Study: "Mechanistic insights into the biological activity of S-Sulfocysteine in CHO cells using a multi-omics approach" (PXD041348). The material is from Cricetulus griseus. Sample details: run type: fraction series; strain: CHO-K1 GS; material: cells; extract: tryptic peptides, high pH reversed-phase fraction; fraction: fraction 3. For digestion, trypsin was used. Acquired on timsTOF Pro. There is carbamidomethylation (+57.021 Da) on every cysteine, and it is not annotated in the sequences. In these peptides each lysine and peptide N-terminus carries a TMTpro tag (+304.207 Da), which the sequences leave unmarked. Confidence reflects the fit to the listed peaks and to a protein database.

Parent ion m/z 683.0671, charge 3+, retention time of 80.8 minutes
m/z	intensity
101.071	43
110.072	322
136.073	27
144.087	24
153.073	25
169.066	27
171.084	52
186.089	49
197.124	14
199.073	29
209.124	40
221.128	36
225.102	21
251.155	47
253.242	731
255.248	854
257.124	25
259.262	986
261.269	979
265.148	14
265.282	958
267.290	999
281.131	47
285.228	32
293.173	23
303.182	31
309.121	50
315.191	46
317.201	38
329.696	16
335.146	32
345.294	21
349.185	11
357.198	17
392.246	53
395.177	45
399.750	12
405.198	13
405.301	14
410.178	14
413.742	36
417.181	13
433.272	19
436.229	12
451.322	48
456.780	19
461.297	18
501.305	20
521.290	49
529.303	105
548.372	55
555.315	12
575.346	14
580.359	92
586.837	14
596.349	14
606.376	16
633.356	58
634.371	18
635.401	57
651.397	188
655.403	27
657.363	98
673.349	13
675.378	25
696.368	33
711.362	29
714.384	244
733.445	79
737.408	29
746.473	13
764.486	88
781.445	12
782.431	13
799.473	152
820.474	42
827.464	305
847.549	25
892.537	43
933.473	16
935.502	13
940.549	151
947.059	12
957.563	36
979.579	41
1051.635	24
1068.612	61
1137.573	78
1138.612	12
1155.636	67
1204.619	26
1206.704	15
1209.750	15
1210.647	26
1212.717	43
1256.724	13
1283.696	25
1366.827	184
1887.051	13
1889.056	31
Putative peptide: SHQGLLQSQLAEK (99%)
Elemental formula: C77[13C]14H153N21[15N]4O27
Precursor error: +3.7 ppm
Share of listed intensity explained: 24%
Backbone bonds with an ion: 12 of 12
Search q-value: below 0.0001
Measured neutral mass: 2046.179 Da
Order not fixed by the main ion series: none
Peak assignments:
y1 451.322
y2 580.359
y3 651.397
y4 764.486
y5 892.537
y6 979.579
b1 392.246
b2 529.303
b3 657.363
b4 714.384
b5 827.464
b6 940.549
b7 1068.612
b8 1155.636
b9 1283.696
y3-NH3 634.371
y3-H2O^2 317.201
y4-H2O 746.473
b4-H2O 696.368
b4-NH3^2 349.185
b8-NH3 1138.612
b9-H2O^2 633.356
a2 501.305
a5 799.473
HQGL internal 436.229
Q immonium 101.071
H immonium 110.072